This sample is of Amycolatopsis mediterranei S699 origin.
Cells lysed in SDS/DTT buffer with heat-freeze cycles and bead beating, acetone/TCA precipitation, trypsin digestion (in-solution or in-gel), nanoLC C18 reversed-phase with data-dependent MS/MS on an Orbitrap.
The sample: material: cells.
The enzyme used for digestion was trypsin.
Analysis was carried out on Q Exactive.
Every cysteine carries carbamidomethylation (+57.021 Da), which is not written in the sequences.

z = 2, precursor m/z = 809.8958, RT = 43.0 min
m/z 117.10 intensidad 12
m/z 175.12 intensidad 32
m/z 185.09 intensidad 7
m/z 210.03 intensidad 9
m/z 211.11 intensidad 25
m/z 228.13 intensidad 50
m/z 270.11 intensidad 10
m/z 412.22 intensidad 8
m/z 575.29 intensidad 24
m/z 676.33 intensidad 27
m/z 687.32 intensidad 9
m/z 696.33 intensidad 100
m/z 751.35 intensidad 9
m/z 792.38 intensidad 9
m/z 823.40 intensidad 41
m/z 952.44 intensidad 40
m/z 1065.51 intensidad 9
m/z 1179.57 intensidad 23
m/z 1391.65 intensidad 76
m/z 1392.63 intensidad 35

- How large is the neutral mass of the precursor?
  It comes to 1617.777 Da, via (m/z − 1.00728) × 2.

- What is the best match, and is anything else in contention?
  VQPDGGLEFTGSAGAGR (99%)

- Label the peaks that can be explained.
  175.12  y1
211.11  b2-NH3
228.13  b2
270.11  internal-PDG
575.29  y7
676.33  y8
687.32  y15-H2O^2+
696.33  y15^2+
751.35  y16-H2O^2+
823.40  y9
952.44  y10
1179.57  y13
1391.65  y15

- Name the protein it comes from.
  DUF1989 domain-containing protein (RAM_13405, A0A9R0U807), residues 189 to 205.

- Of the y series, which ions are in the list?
  y1, y7, y8, y9, y10, y13 and y15.